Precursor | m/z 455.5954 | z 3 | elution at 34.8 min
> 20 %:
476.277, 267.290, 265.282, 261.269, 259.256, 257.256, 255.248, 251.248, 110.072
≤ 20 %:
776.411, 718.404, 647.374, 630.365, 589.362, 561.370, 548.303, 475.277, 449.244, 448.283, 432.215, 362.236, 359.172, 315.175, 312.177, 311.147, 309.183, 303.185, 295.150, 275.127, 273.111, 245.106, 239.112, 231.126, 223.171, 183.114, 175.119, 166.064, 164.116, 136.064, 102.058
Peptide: (+304.21)-GNLEVVHHR
Reliability: near certain
Chemical formula: C53[13C]7H98N18[15N]2O16
Calculated mass: 1363.7645 Da
Cleavages seen: 7 of 8
Measured neutral mass: 1363.764 Da
Residues the ladder does not order: V6-H7
Identified fragments: 110.072 = H immonium; 175.119 = y1; 295.150 = y2-NH3; 312.177 = y2; 362.236 = b1; 432.215 = y3-NH3; 448.283 = a2; 476.277 = b2; 548.303 = y4; 561.370 = a3; 589.362 = b3; 647.374 = y5; 718.404 = b4; 776.411 = y6

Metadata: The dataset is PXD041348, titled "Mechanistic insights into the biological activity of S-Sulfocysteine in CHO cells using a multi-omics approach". The analysed material came from Cricetulus griseus. Experimental condition: run type: fraction series; strain: CHO-K1 GS; material: cells; extract: tryptic peptides, high pH reversed-phase fraction; fraction: fraction 2. The proteins had been digested by trypsin. Acquired on timsTOF Pro.